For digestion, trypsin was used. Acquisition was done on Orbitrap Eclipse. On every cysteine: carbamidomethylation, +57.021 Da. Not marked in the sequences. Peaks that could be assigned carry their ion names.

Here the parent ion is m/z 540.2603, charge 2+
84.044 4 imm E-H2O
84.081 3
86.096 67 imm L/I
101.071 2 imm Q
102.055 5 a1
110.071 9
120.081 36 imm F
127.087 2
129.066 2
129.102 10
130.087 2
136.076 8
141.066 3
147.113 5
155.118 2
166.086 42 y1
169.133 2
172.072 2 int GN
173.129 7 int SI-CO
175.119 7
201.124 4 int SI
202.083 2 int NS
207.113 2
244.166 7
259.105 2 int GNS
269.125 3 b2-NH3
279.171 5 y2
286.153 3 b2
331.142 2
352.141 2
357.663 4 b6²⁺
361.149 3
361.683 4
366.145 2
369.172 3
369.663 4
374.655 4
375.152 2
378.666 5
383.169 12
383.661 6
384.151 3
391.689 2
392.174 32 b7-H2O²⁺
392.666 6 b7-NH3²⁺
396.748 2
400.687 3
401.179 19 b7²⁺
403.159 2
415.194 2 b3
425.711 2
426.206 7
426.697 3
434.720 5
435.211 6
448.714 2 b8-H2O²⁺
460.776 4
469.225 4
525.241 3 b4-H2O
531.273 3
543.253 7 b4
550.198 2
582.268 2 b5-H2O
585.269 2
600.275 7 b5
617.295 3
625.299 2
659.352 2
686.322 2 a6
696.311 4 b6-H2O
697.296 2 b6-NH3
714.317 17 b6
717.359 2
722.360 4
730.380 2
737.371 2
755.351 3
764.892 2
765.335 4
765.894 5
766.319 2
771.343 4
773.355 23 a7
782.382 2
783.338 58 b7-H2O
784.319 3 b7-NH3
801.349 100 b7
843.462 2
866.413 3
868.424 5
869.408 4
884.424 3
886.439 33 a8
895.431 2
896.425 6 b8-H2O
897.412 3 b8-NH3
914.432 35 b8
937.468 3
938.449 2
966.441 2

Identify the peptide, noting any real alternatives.
EREQGNSIF (very strong, 99%)

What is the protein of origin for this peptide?
Preprotein translocase Sec61, putative (TGME49_269980, A0A125YSW4), residues 465 to 473.

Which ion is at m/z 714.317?
Ion: b6. m/z: 714.317. Corresponds to the first 6 residues (EREQGN), charge 1+.

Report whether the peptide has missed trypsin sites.
The enzyme failed to cut after R2, giving a count of 1.